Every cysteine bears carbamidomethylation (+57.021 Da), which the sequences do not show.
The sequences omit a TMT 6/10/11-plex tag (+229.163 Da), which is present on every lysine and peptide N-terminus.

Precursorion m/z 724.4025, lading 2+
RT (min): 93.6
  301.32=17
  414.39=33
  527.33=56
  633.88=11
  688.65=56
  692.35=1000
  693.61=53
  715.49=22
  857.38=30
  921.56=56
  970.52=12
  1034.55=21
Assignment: AILPISM[Oxidation]AACR - high, 90%
Share of listed intensity explained: 15% | Bond coverage: 3 of 10 | From protein: phosphopyruvate hydratase (PAPYR_1396, A0SNX4) | Protein positions: 109-119 | Organism: Paratrimastix pyriformis | Termini: one end was not made by the enzyme | Residues the ladder does not order: P4-R11
Fragment matches:
- y8, 921.56
- y9, 1034.55
- b1, 301.32
- b2, 414.39
- b3, 527.33
- prec-H2O 2+, 715.49

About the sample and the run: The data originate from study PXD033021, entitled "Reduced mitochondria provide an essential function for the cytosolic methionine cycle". Sampled organism(s): Paratrimastix pyriformis. Recorded for this sample: material: cells; tmt channels: differential centrifugation subcellular fractions (LOPIT). Digestion of the proteins employed trypsin. Spectra were recorded on Orbitrap Fusion using CID fragmentation. The fragment scans are low resolution (about ±0.5 m/z).